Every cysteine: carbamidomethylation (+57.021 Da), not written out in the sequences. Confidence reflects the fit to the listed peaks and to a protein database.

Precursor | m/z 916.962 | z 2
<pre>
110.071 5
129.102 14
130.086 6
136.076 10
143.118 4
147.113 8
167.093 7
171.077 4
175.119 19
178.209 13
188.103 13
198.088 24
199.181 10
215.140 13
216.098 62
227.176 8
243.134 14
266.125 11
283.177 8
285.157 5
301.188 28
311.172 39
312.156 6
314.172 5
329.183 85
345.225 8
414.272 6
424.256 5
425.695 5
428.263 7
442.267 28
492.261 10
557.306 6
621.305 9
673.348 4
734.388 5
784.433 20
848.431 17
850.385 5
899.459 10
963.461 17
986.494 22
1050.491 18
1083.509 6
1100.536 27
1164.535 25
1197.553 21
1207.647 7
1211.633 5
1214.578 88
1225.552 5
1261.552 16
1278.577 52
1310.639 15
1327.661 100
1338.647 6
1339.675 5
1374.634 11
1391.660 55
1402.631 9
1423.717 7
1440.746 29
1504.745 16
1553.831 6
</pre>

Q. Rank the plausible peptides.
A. NTLIINNSDNLEM[Oxidation]AVR [0.99]

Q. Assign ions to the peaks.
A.
175.119 → y1
345.225 → y3
492.261 → y4
621.305 → y5
734.388 → y6
848.431 → y7
963.461 → y8
1050.491 → y9
1164.535 → y10
1278.577 → y11
1391.660 → y12
1504.745 → y13
216.098 → b2
329.183 → b3
442.267 → b4
428.263 → y4-CH4SO
557.306 → y5-CH4SO
784.433 → y7-CH4SO
899.459 → y8-CH4SO
986.494 → y9-CH4SO
1100.536 → y10-CH4SO
1214.578 → y11-CH4SO
1261.552 → y11-NH3
1327.661 → y12-CH4SO
1374.634 → y12-NH3
1440.746 → y13-CH4SO
1553.831 → y14-CH4SO
198.088 → b2-H2O
311.172 → b3-H2O
312.156 → b3-NH3
424.256 → b4-H2O
188.103 → a2
301.188 → a3
414.272 → a4
199.181 → int(LI-CO)
215.140 → int(TL)
227.176 → int(LI)
243.134 → int(LE)

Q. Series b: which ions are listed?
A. b2, b3 and b4.

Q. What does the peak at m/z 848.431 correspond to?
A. m/z: 848.431 | Ion: y7 | Description: the last 7 residues (NLEMAVR), charge 1+

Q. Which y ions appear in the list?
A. y1, y3, y4, y5, y6, y7, y8, y9, y10, y11, y12 and y13.